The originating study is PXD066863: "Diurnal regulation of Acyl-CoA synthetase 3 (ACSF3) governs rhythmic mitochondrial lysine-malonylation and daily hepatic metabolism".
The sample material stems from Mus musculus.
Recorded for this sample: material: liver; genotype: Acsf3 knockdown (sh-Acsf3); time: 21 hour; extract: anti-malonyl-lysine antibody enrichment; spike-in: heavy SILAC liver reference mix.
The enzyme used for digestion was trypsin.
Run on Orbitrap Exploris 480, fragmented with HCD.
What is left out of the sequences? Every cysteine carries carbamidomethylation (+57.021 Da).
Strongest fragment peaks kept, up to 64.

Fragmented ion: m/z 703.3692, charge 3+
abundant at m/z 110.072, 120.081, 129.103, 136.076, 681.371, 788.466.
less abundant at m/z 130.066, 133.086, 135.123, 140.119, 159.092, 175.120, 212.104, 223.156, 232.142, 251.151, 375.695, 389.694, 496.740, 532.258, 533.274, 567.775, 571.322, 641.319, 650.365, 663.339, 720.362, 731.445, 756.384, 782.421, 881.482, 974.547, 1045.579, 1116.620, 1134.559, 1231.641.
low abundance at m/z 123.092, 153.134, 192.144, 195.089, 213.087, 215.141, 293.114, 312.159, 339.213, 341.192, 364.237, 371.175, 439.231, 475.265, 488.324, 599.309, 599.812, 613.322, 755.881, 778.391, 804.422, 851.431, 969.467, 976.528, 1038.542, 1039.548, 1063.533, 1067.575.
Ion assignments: 175.120 (y1), 488.324 (y4), 731.445 (y7), 788.466 (y8), 974.547 (y9), 1045.579 (y10), 1116.620 (y11), 1231.641 (y12), 195.089 (b2), 641.319 (b5), 778.391 (b6), 389.694 (b6^2), 439.231 (b7^2), 496.740 (b8^2), 532.258 (b9^2), 1134.559 (b10), 567.775 (b10^2), 312.159 (b5-H2O^2), 613.322 (a5), 110.072 (imm H), 120.081 (imm F), 159.092 (imm W)
Peptide call: HGLWFHVDAAWGGSVLLSR
Chance of being right: 0.99
Calculated mass: 2107.0752 Da; Error: +5.0 ppm; Explained intensity: 47%; Protein: Cysteine sulfinic acid decarboxylase (Csad, Q9DBE0); Residues: 266-284; Protein's organism: Mus musculus; Observed mass: 2107.086 Da; Order not fixed by the main ion series: H1-G2, L3-F5, G13-V15, L16-S18